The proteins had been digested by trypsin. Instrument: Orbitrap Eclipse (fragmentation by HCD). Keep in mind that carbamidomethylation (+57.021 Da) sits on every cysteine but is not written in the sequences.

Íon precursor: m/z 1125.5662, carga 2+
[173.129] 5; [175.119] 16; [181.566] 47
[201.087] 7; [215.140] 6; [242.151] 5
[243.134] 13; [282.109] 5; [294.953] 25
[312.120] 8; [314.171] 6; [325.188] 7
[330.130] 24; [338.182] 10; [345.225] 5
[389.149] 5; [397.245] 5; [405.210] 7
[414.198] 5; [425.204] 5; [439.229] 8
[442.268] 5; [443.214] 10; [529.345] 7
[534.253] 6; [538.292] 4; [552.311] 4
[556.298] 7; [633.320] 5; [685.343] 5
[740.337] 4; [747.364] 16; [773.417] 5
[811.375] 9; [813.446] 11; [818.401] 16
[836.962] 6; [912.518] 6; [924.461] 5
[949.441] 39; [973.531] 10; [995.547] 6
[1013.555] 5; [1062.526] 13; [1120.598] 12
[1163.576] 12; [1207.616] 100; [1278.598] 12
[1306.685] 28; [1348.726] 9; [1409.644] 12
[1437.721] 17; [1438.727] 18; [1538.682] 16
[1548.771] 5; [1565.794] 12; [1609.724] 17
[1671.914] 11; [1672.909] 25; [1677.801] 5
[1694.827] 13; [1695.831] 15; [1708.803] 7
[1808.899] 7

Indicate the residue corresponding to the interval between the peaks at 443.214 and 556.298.
The match is leucine or isoleucine (L/I): gap 113.084, residue mass 113.084.

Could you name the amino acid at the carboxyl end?
Arginine, symbol R.

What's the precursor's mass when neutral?
Take the m/z, subtract 1.00728, multiply what remains by 2, and you get 2249.118 Da.

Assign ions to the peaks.
1207.616 (y10+); 1306.685 (y11+); 330.130 (b3+); 1438.727 (y12+ isotope); 1437.721 (y12+); 175.119 (y1+); 1695.831 (y14+ isotope); 1694.827 (y14+); 1565.794 (y13+); 443.214 (b4+); 338.182 (y2+); 811.375 (y6+); 312.120 (b3-H2O+); 201.087 (b2+); 556.298 (b5+); 314.171 (int AEL); 389.149 (int EQM); 425.204 (b4-H2O+); 1677.801 (y14-NH3+); 924.461 (y7+); 397.245 (int PSVL); 685.343 (b6+); 538.292 (b5-H2O+); 740.337 (y5+)

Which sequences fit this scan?
* EAELLEQMVPSVLACLEYR (prob. 99%)

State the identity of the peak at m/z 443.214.
Assignment for m/z 443.214: b4+, i.e. the first 4 residues (EAEL), charge 1+.